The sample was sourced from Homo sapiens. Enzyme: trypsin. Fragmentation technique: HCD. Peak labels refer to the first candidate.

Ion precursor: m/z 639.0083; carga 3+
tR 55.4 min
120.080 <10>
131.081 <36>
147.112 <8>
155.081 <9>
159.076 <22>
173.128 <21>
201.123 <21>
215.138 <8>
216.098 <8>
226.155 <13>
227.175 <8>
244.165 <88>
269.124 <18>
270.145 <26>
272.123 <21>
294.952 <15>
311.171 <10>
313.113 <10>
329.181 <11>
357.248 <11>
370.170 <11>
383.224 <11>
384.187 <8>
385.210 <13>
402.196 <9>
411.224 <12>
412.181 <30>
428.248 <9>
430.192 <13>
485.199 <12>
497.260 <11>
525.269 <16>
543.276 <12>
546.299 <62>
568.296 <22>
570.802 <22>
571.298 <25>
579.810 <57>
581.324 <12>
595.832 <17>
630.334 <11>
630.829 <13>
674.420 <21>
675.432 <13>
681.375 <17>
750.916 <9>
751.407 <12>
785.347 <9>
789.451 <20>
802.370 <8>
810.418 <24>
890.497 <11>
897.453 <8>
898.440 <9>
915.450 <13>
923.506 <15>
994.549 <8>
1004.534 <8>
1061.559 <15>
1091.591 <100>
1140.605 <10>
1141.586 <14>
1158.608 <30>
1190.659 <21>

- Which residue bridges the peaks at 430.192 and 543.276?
  Between the peaks lies a gap of 113.084, matching leucine or isoleucine (L/I), for which the residue mass is 113.084.

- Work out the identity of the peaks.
  147.112 [y1 +K]; 244.165 [y2 +P]; 357.248 [y3 +L]; 674.420 [y6 +GFL]; 789.451 [y7 +D]; 890.497 [y8 +T]; 1004.534 [y9 +N]; 1061.559 [y10 +G]; 1158.608 [y11 +P]; 579.810 [y11^2]; 630.334 [y12^2 +T]; 159.076 [b2 +SA]; 430.192 [b5 +N[+0.9840]GV]; 543.276 [b6 +I]; 226.155 [y2-H2O]; 1140.605 [y11-H2O]; 1141.586 [y11-NH3]; 570.802 [y11-H2O^2]; 571.298 [y11-NH3^2]; 313.113 [b4-H2O]; 412.181 [b5-H2O]; 525.269 [b6-H2O]; 131.081 [a2]; 402.196 [a5]; 155.081 [int. PG]; 215.138 [int. LT]; 216.098 [int. NT]; 227.175 [int. IL]; 269.124 [int. PGN]; 272.123 [int. N[+0.9840]GV]; 370.170 [int. TPGN]; 385.210 [int. N[+0.9840]GVI]; 485.199 [int. PGNTD]; 120.080 [imm(F)]

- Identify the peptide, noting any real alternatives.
  1. SAN[+0.9840]GVILTPGNTDGFLLPK 99%

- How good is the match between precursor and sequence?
  The expected m/z is 639.0106, making the error -3.5 ppm.

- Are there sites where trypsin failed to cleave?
  The peptide contains none.

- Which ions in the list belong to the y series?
  y1, y2, y3, y6, y7, y8, y9, y10, y11 and y12.